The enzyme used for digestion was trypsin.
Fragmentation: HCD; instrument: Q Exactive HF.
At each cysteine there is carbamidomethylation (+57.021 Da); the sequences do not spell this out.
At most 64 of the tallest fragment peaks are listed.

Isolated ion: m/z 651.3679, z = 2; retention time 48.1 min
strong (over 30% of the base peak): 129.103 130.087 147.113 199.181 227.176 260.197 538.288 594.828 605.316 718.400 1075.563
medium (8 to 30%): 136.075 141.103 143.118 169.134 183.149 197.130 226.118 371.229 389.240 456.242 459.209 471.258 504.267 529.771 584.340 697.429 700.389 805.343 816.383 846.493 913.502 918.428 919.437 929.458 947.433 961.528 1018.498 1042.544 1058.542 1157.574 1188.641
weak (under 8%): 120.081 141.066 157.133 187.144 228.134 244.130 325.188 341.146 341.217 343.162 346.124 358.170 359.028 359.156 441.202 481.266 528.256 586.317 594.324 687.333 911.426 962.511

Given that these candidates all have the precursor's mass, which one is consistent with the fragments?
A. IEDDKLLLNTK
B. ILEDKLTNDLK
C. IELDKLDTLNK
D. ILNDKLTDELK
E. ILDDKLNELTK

It's D: ILNDKLTDELK. Matched b and y ion counts: 3 for A, 8 for B, 3 for C, 20 for D and 7 for E.

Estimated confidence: confident
Fragment annotation:
y1 +K	147.113
y2 +L	260.197
y3 +E	389.240
y4 +D	504.267
y5 +T	605.316
y6 +L	718.400
y7 +K	846.493
y8 +D	961.528
y8^2	481.266
y9 +N	1075.563
y9^2	538.288
y10 +L	1188.641
y10^2	594.828
b2 +IL	227.176
b3 +N	341.217
b4 +D	456.242
b5 +K	584.340
b6 +L	697.429
b8 +TD	913.502
b9 +E	1042.544
y1-H2O	129.103
y1-NH3	130.087
y3-H2O	371.229
y6-H2O	700.389
y9-NH3	1058.542
y9-NH3^2	529.771
y10-NH3^2	586.317
a2	199.181
int LN	228.134
int DK	244.130
int LND	343.162
int TDE	346.124
int NDK	358.170
int LTDE	459.209
int LNDK	471.258